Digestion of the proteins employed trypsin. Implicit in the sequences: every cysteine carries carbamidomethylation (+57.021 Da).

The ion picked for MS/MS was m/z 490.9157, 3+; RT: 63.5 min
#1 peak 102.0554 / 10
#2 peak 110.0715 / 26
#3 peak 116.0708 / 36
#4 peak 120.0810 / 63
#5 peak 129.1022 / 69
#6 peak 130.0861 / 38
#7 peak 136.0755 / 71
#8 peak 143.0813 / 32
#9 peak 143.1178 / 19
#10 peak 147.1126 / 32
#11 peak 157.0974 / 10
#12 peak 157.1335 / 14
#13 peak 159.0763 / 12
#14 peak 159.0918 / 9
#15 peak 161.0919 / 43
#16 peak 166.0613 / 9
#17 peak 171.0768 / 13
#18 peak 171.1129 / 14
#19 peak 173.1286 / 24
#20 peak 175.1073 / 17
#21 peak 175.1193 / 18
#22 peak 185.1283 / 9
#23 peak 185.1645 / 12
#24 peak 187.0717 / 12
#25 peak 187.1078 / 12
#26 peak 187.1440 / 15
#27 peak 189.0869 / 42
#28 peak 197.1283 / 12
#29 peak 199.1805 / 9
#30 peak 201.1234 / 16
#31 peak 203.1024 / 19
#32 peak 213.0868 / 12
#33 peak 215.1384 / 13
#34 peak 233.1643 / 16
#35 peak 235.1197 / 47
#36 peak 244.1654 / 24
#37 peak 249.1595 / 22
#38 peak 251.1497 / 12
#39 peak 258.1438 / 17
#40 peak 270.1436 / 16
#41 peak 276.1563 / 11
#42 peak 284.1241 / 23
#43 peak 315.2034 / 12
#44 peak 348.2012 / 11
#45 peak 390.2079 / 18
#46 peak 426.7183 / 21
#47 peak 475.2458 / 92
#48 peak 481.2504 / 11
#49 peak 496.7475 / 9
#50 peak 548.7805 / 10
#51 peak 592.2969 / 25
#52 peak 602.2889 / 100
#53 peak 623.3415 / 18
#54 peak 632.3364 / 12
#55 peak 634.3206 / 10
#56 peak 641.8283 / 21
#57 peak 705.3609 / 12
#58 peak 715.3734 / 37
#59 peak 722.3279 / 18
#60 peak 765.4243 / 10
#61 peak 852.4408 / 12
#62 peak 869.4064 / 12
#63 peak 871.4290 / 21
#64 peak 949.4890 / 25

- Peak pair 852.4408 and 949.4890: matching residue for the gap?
  The distance between the peaks is 97.0482, which fits the residue mass of proline (P), 97.0528.

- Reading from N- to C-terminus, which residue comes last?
  Arginine, symbol R.

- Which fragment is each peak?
  - 175.1193: y1
- 390.2079: y3
- 602.2889: y5
- 715.3734: y6
- 852.4408: y7
- 426.7183: y7++
- 949.4890: y8
- 475.2458: y8++
- 548.7805: y9++
- 592.2969: y10++
- 641.8283: y11++
- 189.0869: b2
- 171.0768: b2-H2O
- 270.1436: b3-H2O
- 161.0919: a2
- 348.2012: int. PHL
- 110.0715: imm(H)
- 120.0810: imm(F)

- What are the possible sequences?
  STVSFPHLPDNTR, probability 99%